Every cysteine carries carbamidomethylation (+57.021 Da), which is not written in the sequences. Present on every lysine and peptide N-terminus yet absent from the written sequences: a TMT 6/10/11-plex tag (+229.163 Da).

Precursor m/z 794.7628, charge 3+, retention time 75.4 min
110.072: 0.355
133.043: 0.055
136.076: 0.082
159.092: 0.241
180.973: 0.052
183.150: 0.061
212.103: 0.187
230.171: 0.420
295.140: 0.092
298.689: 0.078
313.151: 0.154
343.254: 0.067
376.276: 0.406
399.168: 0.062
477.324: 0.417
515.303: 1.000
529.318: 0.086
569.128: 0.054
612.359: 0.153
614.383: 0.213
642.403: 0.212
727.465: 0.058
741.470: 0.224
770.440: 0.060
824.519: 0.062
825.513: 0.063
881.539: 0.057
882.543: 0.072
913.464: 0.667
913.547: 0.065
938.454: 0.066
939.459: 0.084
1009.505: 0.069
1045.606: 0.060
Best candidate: IGDPWDPNTLYGPLHTK
Confidence: 0.99
Calculated mass: 2381.2785 Da
Mass error: -5.0 ppm
Cleavages seen: 10 of 16
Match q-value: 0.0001
Protein's organism: Danio rerio
Marked peaks: 376.276 [y1]; 477.324 [y2]; 614.383 [y3]; 727.465 [y4]; 824.519 [y5]; 881.539 [y6]; 343.254 [b1]; 515.303 [b3]; 612.359 [b4]; 913.464 [b6]; 298.689 [y3-H2O^2]; 212.103 [int(PN)]; 295.140 [int(PNT-H2O)]; 313.151 [int(PNT)]; 399.168 [int(DPW)]; 110.072 [imm H]; 136.076 [imm Y]; 159.092 [imm W]; 230.171 [cleaved tag]

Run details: The sample comes from Danio rerio. Recorded for this sample: material: liver; time: 21 days exposure. Protein cleavage by trypsin. What were the spectra measured on? Q Exactive.